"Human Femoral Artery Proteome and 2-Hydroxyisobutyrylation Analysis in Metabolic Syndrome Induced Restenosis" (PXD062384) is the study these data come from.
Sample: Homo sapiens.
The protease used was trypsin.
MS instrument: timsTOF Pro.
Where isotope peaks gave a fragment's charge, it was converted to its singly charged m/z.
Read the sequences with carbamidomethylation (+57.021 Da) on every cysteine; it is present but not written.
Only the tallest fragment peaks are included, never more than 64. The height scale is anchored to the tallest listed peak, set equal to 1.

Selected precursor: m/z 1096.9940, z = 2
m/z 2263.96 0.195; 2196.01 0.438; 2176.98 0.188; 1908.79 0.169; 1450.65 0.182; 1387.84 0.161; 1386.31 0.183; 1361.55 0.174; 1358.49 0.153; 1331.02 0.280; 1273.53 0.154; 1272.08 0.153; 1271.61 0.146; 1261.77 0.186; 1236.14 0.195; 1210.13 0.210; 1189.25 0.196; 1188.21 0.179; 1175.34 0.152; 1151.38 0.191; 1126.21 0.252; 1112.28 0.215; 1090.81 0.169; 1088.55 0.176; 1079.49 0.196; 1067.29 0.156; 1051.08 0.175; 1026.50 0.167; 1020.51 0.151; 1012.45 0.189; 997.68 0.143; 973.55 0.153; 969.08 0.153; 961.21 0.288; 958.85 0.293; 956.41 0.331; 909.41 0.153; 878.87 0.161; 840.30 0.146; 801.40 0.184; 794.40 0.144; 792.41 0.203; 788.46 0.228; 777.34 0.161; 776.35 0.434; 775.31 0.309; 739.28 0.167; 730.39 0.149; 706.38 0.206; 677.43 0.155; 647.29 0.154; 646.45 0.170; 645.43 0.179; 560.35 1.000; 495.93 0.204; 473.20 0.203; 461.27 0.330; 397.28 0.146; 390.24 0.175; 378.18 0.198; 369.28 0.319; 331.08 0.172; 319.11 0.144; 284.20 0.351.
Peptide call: VALLYLDNEEEENDGHWF
Assignment confidence: probable
Monoisotopic mass: 2191.9698 Da; Error: +1.6 ppm; Matched intensity: 16%; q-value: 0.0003; Species: Homo sapiens; Neutral mass: 2191.973 Da; Order taken from the database: V1-L3, L6-D7, N8-E12, N13-F18
Fragment assignments: 284.20 b3 | 397.28 b4 | 560.35 b5 | 775.31 y6 | 788.46 b7 | 1271.61 b11-H2O